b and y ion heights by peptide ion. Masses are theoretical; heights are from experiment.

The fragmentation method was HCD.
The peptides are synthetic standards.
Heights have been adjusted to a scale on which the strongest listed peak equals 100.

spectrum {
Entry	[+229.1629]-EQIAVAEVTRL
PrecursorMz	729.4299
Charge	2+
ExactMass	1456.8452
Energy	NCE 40
MZ,Abundance (%),label
132.102,4.0,y1
288.203,7.0,y2
359.213,73.0,b1
389.251,11.0,y3
487.271,87.0,b2
488.319,26.0,y4
600.355,53.0,b3
617.362,7.0,y5
663.883,17.0,b10 2+
671.393,100.0,b4
688.399,17.0,y6
770.461,58.0,b5
787.467,12.0,y7
841.498,43.0,b6
858.504,40.0,y8
970.541,57.0,b7
971.588,35.0,y9
1069.609,10.0,b8
1099.647,29.0,y10
1170.657,9.0,b9
}

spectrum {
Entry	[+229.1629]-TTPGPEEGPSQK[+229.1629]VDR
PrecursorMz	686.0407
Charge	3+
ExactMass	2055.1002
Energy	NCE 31
MZ,Abundance (%),label
175.119,32.0,y1
331.218,7.0,b1
432.266,15.0,b2
529.811,5.0,y7 2+
558.322,56.0,y8 2+
586.340,8.0,b4
622.843,24.0,y9 2+
735.891,7.0,y11 2+
764.402,6.0,y12 2+
812.435,14.0,b6
812.928,49.0,y13 2+
834.454,2.0,b12 2+
863.452,14.0,y14 2+
883.988,2.0,b13 2+
941.502,100.0,b14 2+
998.499,4.0,b8
}

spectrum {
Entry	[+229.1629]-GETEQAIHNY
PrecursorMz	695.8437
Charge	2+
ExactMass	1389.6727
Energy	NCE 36
MZ,Abundance (%),label
182.081,1.0,y1
287.192,1.0,b1
296.124,4.0,y2
416.234,6.0,b2
433.183,17.0,y3
517.282,9.0,b3
548.285,6.0,b8 2+
605.307,3.0,b9 2+
646.325,27.0,b4
774.383,56.0,b5
845.420,100.0,b6
958.504,45.0,b7
}

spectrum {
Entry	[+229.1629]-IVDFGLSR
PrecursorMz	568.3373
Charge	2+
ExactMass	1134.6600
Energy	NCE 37
MZ,Abundance (%),label
175.119,28.0,y1
262.151,4.0,y2
343.254,24.0,b1
375.235,1.0,y3
432.257,4.0,y4
442.323,10.0,b2
557.350,77.0,b3
579.325,100.0,y5
694.352,9.0,y6
704.418,8.0,b4
761.440,45.0,b5
793.420,23.0,y7
874.524,15.0,b6
961.556,11.0,b7
}

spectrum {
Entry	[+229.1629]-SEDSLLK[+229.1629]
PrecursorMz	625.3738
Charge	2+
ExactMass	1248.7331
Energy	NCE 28
MZ,Abundance (%),label
317.202,12.0,b1
376.276,44.0,y1
446.245,18.0,b2
489.360,16.0,y2
561.272,100.0,b3
602.444,8.0,y3
648.304,9.0,b4
689.476,78.0,y4
761.388,13.0,b5
804.503,12.0,y5
874.472,15.0,b6
933.545,4.0,y6
}

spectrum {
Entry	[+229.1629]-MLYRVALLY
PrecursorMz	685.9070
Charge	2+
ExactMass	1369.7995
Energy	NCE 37
MZ,Abundance (%),label
182.081,28.6,y1
295.165,33.3,y2
361.211,34.9,b1
397.233,58.7,b4 2+
446.767,9.5,b5 2+
474.295,58.7,b2
595.370,100.0,b8 2+
637.358,33.3,b3
734.456,14.3,y6
793.459,7.9,b4
892.528,9.5,b5
897.519,30.2,y7
963.565,27.0,b6
1010.603,63.5,y8
1076.649,38.1,b7
1189.733,7.9,b8
}

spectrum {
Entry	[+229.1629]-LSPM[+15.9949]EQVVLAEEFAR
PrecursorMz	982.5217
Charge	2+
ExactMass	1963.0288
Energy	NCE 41
MZ,Abundance (%),label
175.119,55.0,y1
246.156,8.0,y2
343.254,100.0,b1
393.224,36.0,y3
430.286,86.0,b2
522.267,36.0,y4
527.339,2.0,b3
651.310,8.0,y5
674.374,5.0,b4
722.347,19.0,y6
803.417,4.0,b5
835.431,20.0,y7
931.476,7.0,b6
934.499,18.0,y8
1030.544,4.0,b7
1033.568,11.0,y9
1161.626,13.0,y10
1290.669,9.0,y11
}

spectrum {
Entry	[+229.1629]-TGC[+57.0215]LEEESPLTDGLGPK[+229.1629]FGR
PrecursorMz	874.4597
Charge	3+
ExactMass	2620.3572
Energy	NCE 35
MZ,Abundance (%),label
175.119,11.1,y1
331.218,11.1,b1
379.209,7.4,y3
417.263,3.7,y5 2+
445.774,11.1,y6 2+
502.316,3.7,y7 2+
530.827,100.0,y8 2+
548.270,11.1,b3
588.340,7.4,y9 2+
638.864,3.7,y10 2+
661.354,14.8,b4
743.933,7.4,y12 2+
787.449,18.5,y13 2+
790.397,22.2,b5
833.519,3.7,y5
851.970,3.7,y14 2+
890.541,11.1,y6
916.491,7.4,y15 2+
919.439,18.5,b6
1048.482,22.2,b7
1060.646,22.2,y8
1135.514,25.9,b8
1146.081,3.7,y19 2+
1175.673,7.4,y9
1224.130,3.7,b19 2+
1276.721,14.8,y10
1486.858,7.4,y12
1561.725,7.4,b12
}

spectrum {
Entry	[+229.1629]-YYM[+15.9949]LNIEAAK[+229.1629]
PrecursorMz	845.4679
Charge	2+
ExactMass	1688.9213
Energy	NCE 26
MZ,Abundance (%),label
376.276,61.0,y1
393.234,79.0,b1
447.313,45.0,y2
518.350,100.0,y3
556.297,53.0,b2
647.393,81.0,y4
703.332,47.0,b3
760.477,34.0,y5
816.416,52.0,b4
874.520,83.0,y6
930.459,34.0,b5
987.604,34.0,y7
1043.543,50.0,b6
1134.639,30.0,y8
1172.586,64.0,b7
1243.623,39.0,b8
1297.702,43.0,y9
1314.660,51.0,b9
}

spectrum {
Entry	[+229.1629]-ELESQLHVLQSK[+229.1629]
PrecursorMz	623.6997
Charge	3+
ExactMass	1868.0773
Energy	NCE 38
MZ,Abundance (%),label
359.213,8.0,b1
376.276,21.0,y1
463.308,49.0,y2
470.793,8.0,y6 2+
472.297,10.0,b2
533.790,75.0,b7 2+
583.324,21.0,b8 2+
591.366,55.0,y3
601.339,26.0,b3
639.866,6.0,b9 2+
688.371,15.0,b4
699.401,1.0,y10 2+
703.896,3.0,b10 2+
704.450,100.0,y4
747.412,1.0,b11 2+
803.519,45.0,y5
816.430,81.0,b5
929.514,92.0,b6
940.578,9.0,y6
1053.662,1.0,y7
1066.573,3.0,b7
}

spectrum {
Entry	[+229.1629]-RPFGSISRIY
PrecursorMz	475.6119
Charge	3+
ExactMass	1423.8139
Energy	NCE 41
MZ,Abundance (%),label
182.081,34.0,y1
193.639,22.0,b1 2+
295.165,14.0,y2
315.700,6.0,b3 2+
344.211,8.0,b4 2+
386.271,10.0,b1
387.727,69.0,b5 2+
444.269,34.0,b6 2+
451.266,11.0,y3
487.785,49.0,b7 2+
520.282,11.0,y9 2+
538.298,100.0,y4
651.382,43.0,y5
738.414,48.0,y6
774.446,26.0,b5
795.436,97.0,y7
942.504,28.0,y8
974.562,15.0,b7
1039.557,62.0,y9
}